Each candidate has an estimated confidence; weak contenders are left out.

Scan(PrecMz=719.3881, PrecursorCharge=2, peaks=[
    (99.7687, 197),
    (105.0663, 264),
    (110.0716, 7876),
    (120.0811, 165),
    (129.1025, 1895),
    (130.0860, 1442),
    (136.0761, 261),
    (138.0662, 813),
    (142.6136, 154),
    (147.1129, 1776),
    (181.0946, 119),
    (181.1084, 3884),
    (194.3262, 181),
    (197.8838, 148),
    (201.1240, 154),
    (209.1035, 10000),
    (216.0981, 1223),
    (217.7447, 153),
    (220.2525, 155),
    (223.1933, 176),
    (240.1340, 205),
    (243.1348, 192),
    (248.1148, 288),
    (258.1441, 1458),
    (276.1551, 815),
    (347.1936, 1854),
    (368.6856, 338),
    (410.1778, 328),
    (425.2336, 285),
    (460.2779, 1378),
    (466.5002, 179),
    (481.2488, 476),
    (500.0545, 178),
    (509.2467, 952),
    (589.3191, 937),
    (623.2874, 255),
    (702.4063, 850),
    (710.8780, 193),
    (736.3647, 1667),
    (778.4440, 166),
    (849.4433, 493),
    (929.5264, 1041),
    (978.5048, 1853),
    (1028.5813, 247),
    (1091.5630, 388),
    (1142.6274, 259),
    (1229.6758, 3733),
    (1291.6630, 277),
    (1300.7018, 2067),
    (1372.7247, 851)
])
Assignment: HASNVNLLELAEK (99%)
Modifications: none; Calculated monoisotopic mass: 1436.7623 Da; Precursor error: -0.5 ppm; Share of listed intensity explained: 89%; Backbone bonds with an ion: 12 of 12; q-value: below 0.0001; From protein: Putative thioredoxin (trxA1, A0A060HL08); Measured neutral mass: 1436.762 Da
Annotated peaks:
110.0716  immonium H
129.1025  y1-H2O
130.0860  y1-NH3
147.1129  y1
181.1084  a2
209.1035  b2
243.1348  int LE
258.1441  y2-H2O
276.1551  y2
347.1936  y3
368.6856  b7++
410.1778  b4
425.2336  b8++
460.2779  y4
481.2488  b9-NH3++
509.2467  b5
589.3191  y5
623.2874  b6
702.4063  y6
710.8780  p-NH3++
736.3647  b7
849.4433  b8
929.5264  y8
978.5048  b9
1028.5813  y9
1091.5630  b10
1142.6274  y10
1229.6758  y11
1291.6630  b12
1300.7018  y12

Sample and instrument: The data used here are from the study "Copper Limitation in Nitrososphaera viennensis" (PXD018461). Species: Nitrososphaera viennensis EN76. Experimental condition: strain: EN76; material: cells; treatment: copper limitation (TETA chelator); time: 13 days; extract: TRIzol protein extract. Cleaved with trypsin. The data come from Q Exactive Plus. The software merged each recognised isotope cluster into one peak at charge 1.